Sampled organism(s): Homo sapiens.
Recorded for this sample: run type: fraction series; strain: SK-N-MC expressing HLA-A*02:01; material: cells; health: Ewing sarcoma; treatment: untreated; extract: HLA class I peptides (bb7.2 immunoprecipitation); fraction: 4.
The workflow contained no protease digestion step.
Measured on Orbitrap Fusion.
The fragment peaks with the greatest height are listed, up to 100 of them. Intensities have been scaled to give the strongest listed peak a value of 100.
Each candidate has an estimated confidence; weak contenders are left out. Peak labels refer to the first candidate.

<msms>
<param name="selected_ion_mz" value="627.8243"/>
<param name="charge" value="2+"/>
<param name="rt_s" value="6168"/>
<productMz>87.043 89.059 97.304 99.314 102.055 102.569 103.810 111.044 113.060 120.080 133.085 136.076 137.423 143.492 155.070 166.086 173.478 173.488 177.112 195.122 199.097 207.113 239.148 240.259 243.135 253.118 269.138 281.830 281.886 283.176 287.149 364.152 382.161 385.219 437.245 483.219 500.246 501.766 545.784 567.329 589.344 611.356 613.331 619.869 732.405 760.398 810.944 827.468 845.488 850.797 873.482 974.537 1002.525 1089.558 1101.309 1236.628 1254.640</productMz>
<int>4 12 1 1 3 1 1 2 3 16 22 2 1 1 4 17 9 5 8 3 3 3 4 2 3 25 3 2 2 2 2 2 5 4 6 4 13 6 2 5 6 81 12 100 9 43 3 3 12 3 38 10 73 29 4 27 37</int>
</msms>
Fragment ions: 102.055 immonium E | 120.080 immonium F | 166.086 y1 | 243.135 internal-LE | 253.118 y2 | 364.152 y3-H2O | 382.161 y3 | 385.219 b3 | 437.245 b7^2 | 483.219 b4-NH3 | 500.246 b4 | 501.766 b8^2 | 613.331 b5 | 732.405 a6 | 760.398 b6 | 845.488 a7 | 873.482 b7 | 1002.525 b8 | 1089.558 b9 | 1254.640 precursor
Likeliest peptide: RLDDLFLESF, 0.99
Modified residues: none
Elemental formula: C58H87N13O18
Calculated monoisotopic mass: 1253.6292 Da
Error: +3.9 ppm
Bond coverage: 7 of 9
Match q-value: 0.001